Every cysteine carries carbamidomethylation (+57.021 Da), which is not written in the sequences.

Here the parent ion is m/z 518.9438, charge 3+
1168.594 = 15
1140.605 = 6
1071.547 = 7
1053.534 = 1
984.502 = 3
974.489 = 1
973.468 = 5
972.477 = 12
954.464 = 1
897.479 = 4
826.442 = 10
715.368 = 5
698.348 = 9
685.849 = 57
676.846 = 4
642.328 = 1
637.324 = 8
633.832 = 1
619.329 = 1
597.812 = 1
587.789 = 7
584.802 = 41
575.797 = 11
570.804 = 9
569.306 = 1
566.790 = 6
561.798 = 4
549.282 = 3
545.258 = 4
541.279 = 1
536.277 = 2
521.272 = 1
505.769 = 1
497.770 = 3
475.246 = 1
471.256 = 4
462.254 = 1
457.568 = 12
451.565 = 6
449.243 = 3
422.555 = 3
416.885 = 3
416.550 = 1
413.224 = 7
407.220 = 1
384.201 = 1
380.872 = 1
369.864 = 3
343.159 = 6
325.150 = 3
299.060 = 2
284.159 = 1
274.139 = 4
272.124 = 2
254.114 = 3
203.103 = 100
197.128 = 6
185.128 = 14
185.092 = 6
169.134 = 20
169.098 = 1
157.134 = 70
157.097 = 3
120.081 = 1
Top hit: AIPVSREEKPSSAPS 0.90
Calculated monoisotopic mass: 1553.8049 Da
Precursor error: +3.0 ppm
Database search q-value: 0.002
Taxon: Bos taurus
Measured neutral mass: 1553.810 Da
Fragment assignments:
1168.594 = 15 none
1140.605 = 6 none
1071.547 = 7 none
1053.534 = 1 none
984.502 = 3 none
974.489 = 1 none
973.468 = 5 none
972.477 = 12 none
954.464 = 1 none
897.479 = 4 none
826.442 = 10 none
715.368 = 5 none
698.348 = 9 internal PVSREE
685.849 = 57 y13++
676.846 = 4 y13-H2O++
642.328 = 1 none
637.324 = 8 y12++
633.832 = 1 none
619.329 = 1 none
597.812 = 1 none
587.789 = 7 y11++
584.802 = 41 none
575.797 = 11 none
570.804 = 9 none
569.306 = 1 internal PVSRE
566.790 = 6 none
561.798 = 4 none
549.282 = 3 none
545.258 = 4 y6+
541.279 = 1 none
536.277 = 2 none
521.272 = 1 none
505.769 = 1 none
497.770 = 3 none
475.246 = 1 none
471.256 = 4 none
462.254 = 1 none
457.568 = 12 y13+++
451.565 = 6 none
449.243 = 3 none
422.555 = 3 none
416.885 = 3 none
416.550 = 1 none
413.224 = 7 none
407.220 = 1 none
384.201 = 1 none
380.872 = 1 none
369.864 = 3 none
343.159 = 6 y4-H2O+
325.150 = 3 none
299.060 = 2 none
284.159 = 1 internal PVS
274.139 = 4 y3+
272.124 = 2 internal PSS
254.114 = 3 internal PSS-H2O
203.103 = 100 y2+
197.128 = 6 internal PV
185.128 = 14 b2+
185.092 = 6 y2-H2O+
169.134 = 20 internal PV-CO
169.098 = 1 internal AP
157.134 = 70 a2+
157.097 = 3 none
120.081 = 1 none

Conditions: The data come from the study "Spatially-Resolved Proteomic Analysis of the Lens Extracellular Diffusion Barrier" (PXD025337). Taxonomy: Bos taurus. Recorded for this sample: material: lens cortex (laser capture microdissected). The protease here was trypsin. Instrument: Q Exactive Plus, HCD.